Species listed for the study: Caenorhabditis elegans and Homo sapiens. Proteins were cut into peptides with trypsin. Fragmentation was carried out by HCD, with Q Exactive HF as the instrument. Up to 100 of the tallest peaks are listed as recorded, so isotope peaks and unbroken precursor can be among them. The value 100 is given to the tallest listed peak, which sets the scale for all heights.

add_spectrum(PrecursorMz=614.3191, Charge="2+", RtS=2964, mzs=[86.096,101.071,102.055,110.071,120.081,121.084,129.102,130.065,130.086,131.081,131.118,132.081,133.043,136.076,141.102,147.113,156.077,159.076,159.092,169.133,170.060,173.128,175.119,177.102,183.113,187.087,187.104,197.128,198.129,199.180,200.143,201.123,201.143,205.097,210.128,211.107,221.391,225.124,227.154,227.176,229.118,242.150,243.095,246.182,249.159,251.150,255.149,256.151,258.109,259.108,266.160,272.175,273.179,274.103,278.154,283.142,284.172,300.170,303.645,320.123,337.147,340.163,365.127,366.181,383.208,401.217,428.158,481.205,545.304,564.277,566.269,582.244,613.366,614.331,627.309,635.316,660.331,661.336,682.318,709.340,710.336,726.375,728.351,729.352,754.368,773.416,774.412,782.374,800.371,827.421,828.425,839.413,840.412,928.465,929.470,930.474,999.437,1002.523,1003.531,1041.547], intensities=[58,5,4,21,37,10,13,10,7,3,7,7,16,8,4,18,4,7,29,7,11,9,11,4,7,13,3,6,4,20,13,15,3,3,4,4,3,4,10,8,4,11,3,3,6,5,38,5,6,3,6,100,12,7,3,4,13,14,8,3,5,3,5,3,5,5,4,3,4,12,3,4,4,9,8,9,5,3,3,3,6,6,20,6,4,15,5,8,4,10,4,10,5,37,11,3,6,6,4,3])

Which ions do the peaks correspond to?
m/z 147.113: y1 +K
m/z 284.172: y2 +H
m/z 728.351: y6
m/z 827.421: y7 +V
m/z 928.465: y8 +T
m/z 1041.547: y9 +I
m/z 300.170: b2 +WI
m/z 401.217: b3 +T
m/z 129.102: y1-18
m/z 130.086: y1-17
m/z 266.160: y2-18
m/z 383.208: b3-18
m/z 272.175: a2
m/z 86.096: imm(L/I)
m/z 110.071: imm(H)
m/z 133.043: imm(C(cam))
m/z 159.092: imm(W)
m/z 273.179: a2 iso1
m/z 729.352: y6 iso1
m/z 828.425: y7 iso1
m/z 929.470: y8 iso1
m/z 930.474: y8 iso2

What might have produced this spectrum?
1. WITVGNC[Carbamidomethyl]LHK (99%)

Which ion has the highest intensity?
m/z 272.175, ion a2, the first 2 residues (WI), charge 1+, minus CO.